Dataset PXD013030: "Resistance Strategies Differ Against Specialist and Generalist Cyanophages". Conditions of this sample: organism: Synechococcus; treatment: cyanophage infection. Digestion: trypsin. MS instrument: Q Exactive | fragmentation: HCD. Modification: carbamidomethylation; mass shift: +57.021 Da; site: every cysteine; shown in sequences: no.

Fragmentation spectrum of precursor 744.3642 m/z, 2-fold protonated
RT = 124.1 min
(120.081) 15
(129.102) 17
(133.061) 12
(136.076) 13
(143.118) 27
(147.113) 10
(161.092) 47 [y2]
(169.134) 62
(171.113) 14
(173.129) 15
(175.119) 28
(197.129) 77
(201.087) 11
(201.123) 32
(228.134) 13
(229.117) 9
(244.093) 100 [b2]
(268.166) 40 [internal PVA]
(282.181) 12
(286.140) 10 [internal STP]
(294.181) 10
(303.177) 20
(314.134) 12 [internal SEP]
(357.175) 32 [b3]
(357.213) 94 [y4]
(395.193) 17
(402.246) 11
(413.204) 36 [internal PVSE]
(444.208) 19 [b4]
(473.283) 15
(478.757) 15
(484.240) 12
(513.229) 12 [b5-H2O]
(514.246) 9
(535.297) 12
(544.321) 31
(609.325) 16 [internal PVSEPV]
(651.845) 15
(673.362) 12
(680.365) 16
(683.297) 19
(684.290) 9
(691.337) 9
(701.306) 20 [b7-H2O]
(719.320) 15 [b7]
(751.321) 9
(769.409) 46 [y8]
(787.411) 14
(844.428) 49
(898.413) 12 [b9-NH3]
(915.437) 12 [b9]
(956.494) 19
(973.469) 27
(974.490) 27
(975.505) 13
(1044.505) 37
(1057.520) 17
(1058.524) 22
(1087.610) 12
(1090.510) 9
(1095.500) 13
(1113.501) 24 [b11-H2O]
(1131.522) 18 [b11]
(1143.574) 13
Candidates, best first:
#1 DQLSSSTPVSEPVAA (0.99)
Elemental formula: C62H102N16O26 | Calculated mass: 1486.7151 Da | Mass error: -0.9 ppm | Bonds covered: 7 of 14 | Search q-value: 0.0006 | Order not shown by the fragments: D1-Q2, S5-T7, P8-V9, S10-E11, P12-V13
Further peaks fit a co-eluting peptide: VTINKDTTTIVAEGNEAAVGAR (3+, m/z 744.06): 175.119 y1, 201.123 b2, 303.177 y3, 402.246 y4, 473.283 y5, 544.321 y6, 673.362 y7, 844.428 y9, 973.469 y10, 1044.505 y11, 1143.574 y12